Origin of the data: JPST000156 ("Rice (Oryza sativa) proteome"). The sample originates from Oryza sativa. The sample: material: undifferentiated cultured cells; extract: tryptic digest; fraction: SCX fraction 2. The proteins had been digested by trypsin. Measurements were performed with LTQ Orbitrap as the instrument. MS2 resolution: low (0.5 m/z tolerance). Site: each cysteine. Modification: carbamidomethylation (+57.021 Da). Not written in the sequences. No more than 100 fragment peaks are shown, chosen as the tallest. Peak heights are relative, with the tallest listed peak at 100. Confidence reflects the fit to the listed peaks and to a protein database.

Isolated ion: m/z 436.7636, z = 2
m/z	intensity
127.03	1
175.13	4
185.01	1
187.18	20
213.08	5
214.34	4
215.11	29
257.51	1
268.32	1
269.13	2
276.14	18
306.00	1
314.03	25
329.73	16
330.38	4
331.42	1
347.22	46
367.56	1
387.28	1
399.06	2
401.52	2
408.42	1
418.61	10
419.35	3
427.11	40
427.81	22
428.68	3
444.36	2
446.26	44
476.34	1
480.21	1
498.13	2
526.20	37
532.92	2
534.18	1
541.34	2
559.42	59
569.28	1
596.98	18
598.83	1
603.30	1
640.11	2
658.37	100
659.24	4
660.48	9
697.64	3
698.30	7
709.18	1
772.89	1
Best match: DVVLVATR (50%); DVVIVATR (50%)
Precursor neutral mass: 871.513 Da
Peak identities (best match): 175.13: y1; 187.18: a2; 215.11: b2; 276.14: y2; 314.03: b3; 329.73: y6^2+; 347.22: y3; 427.11: b4; 427.81: parent-H2O^2+; 446.26: y4; 526.20: b5; 559.42: y5; 658.37: y6; 659.24: y6 isotope; 698.30: b7